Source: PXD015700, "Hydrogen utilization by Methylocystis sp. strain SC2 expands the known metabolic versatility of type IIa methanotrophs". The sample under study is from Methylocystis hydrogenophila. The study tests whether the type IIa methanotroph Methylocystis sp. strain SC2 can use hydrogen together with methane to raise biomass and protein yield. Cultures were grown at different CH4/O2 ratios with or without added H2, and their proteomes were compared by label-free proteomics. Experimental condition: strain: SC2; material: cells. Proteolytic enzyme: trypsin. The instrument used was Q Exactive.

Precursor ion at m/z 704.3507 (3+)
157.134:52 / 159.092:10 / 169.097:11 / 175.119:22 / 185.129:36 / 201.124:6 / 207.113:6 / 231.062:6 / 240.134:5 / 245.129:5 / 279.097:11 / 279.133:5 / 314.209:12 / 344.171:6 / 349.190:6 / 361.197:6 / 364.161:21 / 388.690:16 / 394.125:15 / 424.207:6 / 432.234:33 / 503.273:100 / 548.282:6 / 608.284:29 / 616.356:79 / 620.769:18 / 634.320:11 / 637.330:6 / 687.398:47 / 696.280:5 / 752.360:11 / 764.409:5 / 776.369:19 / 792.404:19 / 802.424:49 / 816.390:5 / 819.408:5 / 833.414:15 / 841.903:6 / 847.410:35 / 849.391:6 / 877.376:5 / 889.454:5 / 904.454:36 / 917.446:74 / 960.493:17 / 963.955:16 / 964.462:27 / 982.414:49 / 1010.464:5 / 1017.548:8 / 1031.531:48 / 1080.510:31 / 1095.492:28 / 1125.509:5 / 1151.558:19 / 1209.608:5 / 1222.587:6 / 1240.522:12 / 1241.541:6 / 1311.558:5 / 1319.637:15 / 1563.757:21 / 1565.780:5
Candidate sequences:
- LAPEHPFPAAYDDALAAWR [almost certain, 99%]
Chemical formula: C99H139N25O27
Error: +1.4 ppm
Bond coverage: 14 of 18
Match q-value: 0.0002
From protein: Alpha/beta hydrolase (F7D13_14565, A0ABX6EMM1)
Position in protein: 106-124
Observed mass: 2110.030 Da
Residues the ladder does not order: L1-A2, P3-H5, P6-F7
Ion assignments:
* 175.119 = y1
* 361.197 = y2
* 432.234 = y3
* 503.273 = y4
* 616.356 = y5
* 687.398 = y6
* 802.424 = y7
* 917.446 = y8
* 1080.510 = y9
* 1222.587 = y11
* 1319.637 = y12
* 1563.757 = y14
* 963.955 = y17++
* 185.129 = b2
* 548.282 = b5
* 792.404 = b7
* 889.454 = b8
* 960.493 = b9
* 1031.531 = b10
* 344.171 = y2-NH3
* 841.903 = y15-H2O++
* 157.134 = a2
* 764.409 = a7
* 169.097 = int(AP)
* 231.062 = int(DD)
* 240.134 = int(PAA)
* 245.129 = int(PF)
* 279.097 = int(YD)
* 364.161 = int(PEH)
* 394.125 = int(YDD)
* 608.284 = int(PEHPF)
* 159.092 = imm. W
* 964.462 = y17++ iso1